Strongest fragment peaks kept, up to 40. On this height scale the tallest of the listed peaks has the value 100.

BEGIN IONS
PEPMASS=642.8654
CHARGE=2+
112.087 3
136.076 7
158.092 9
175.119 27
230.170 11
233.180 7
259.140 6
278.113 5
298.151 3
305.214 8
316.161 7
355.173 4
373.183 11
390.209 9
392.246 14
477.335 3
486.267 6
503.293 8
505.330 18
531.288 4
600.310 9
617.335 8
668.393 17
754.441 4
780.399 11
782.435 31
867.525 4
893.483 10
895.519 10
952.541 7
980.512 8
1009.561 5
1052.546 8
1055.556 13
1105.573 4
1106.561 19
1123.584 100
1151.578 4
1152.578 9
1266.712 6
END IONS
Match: (tmtpro)-SLYNLGGTR
Est. probability: 99%
Modifications: a TMTpro tag on the N-terminus | Calculated mass: 1283.7158 Da | Matched intensity: 56% | Bond coverage: 8 of 8 | Protein match: Keratin, type II cytoskeletal 75 (Krt75, Q8BGZ7) | Residues: 61-69 | Organism: Mus musculus | Measured neutral mass: 1283.716 Da | Order taken from the database: none
Annotation:
m/z 112.087: immonium R-17
m/z 136.076: immonium Y
m/z 158.092: y1-17
m/z 175.119: y1
m/z 259.140: y2-17
m/z 278.113: internal YN
m/z 305.214: intact tag
m/z 316.161: y3-17
m/z 373.183: y4-17
m/z 390.209: y4
m/z 392.246: b1
m/z 477.335: a2
m/z 486.267: y5-17
m/z 503.293: y5
m/z 505.330: b2
m/z 600.310: y6-17
m/z 617.335: y6
m/z 668.393: b3
m/z 754.441: a4
m/z 780.399: y7
m/z 782.435: b4
m/z 867.525: a5
m/z 893.483: y8
m/z 895.519: b5
m/z 952.541: b6
m/z 1009.561: b7

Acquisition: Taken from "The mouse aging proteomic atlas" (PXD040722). The sample originates from Mus musculus. Sample details: strain: C57BL/6J; genotype: wild type; mixed in run: ages 6, 15, 24 and 30 months. Proteolysis was carried out with trypsin. Measured on Orbitrap Fusion Lumos.